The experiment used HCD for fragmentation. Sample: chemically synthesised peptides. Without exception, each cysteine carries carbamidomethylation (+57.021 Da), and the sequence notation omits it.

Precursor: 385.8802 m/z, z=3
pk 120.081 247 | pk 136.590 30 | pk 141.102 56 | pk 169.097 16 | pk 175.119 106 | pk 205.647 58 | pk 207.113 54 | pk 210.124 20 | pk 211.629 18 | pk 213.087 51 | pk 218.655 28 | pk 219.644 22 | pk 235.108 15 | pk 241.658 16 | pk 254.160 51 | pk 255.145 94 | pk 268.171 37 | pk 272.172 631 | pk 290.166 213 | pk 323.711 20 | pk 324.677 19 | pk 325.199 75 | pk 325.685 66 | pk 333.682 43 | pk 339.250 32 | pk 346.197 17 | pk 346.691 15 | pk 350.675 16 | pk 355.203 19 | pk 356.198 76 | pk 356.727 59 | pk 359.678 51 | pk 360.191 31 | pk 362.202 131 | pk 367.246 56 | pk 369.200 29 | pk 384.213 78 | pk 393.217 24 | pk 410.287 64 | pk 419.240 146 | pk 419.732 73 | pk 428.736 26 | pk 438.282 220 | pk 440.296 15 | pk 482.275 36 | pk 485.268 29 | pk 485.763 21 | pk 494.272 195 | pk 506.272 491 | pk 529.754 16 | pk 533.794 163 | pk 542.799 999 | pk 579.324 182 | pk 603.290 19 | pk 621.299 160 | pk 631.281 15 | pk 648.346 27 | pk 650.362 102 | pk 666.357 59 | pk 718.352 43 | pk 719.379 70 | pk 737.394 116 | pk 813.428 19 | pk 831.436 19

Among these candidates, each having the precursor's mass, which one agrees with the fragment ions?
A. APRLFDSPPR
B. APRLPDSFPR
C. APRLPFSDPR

B - APRLPDSFPR. Counting the matched b and y ions gives 12 for A, 21 for B and 14 for C.

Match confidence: 0.99
Fragment assignments: 175.119: y1+ | 272.172: y2+ | 136.590: y2++ | 419.240: y3+ | 210.124: y3++ | 506.272: y4+ | 621.299: y5+ | 718.352: y6+ | 359.678: y6++ | 831.436: y7+ | 494.272: y8++ | 542.799: y9++ | 362.202: y9+++ | 169.097: b2+ | 325.199: b3+ | 438.282: b4+ | 219.644: b4++ | 268.171: b5++ | 650.362: b6+ | 325.685: b6++ | 737.394: b7+ | 369.200: b7++ | 254.160: y2-H2O+ | 255.145: y2-NH3+ | 603.290: y5-H2O+ | 350.675: y6-H2O++ | 813.428: y7-H2O+ | 485.268: y8-H2O++ | 485.763: y8-NH3++ | 533.794: y9-H2O++ | 719.379: b7-H2O+ | 141.102: a2+ | 410.287: a4+ | 207.113: int(SF-CO) | 213.087: int(PD) | 235.108: int(SF) | 367.246: int(PRL) | 482.275: int(RLPD) | 579.324: int(PRLPD) | 666.357: int(PRLPDS) | 120.081: F immonium